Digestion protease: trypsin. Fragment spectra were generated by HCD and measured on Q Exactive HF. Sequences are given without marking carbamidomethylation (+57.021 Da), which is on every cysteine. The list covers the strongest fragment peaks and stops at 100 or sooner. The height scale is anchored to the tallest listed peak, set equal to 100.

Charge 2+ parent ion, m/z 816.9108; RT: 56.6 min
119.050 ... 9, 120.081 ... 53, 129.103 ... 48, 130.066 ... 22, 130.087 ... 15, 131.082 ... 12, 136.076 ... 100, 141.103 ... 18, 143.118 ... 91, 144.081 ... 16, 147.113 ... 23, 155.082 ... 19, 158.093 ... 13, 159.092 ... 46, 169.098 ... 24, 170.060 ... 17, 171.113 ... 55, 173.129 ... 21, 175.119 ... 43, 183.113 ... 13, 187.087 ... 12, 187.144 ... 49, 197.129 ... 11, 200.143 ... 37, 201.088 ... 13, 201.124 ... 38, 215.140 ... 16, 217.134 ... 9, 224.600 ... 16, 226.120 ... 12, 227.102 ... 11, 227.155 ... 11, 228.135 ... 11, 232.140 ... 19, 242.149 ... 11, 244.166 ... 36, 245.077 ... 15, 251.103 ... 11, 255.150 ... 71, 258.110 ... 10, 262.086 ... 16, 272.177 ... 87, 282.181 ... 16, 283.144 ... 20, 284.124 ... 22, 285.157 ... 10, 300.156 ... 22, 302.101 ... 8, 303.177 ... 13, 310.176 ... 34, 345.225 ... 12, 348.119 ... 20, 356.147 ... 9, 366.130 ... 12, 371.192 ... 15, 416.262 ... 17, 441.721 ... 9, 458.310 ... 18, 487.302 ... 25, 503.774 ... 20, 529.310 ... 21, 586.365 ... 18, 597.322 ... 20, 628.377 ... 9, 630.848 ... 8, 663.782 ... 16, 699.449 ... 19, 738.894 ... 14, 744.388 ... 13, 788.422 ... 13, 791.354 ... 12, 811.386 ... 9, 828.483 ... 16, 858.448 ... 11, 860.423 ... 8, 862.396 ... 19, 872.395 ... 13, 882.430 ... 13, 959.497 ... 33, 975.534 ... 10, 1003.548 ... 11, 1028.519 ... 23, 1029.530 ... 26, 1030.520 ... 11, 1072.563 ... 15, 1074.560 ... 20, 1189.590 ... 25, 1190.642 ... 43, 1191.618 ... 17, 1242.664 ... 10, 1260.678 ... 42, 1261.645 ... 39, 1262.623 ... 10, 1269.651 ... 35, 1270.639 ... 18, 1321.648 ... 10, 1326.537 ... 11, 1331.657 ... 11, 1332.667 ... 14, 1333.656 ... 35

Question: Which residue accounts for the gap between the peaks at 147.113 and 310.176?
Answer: The match is tyrosine (Y): gap 163.063, residue mass 163.063.

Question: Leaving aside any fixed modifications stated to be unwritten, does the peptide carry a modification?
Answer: Yes, oxidation on M5.

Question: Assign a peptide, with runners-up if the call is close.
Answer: WLGGM[+15.9949]LTNFSTVYK (0.99)

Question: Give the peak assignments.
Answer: 120.08 [Imm-F] | 129.10 [y1-H2O] | 130.09 [y1-NH3] | 136.08 [Imm-Y] | 147.11 [y1] | 159.09 [Imm-W] | 228.14 [int. LGG] | 262.09 [int. GGM[+15.9949]] | 272.18 [a2] | 310.18 [y2] | 597.32 [y5] | 744.39 [y6] | 858.45 [y7] | 872.40 [b8-NH3] | 959.50 [y8] | 1072.56 [y9] | 1269.65 [y12-CH4SO] | 1333.66 [y12]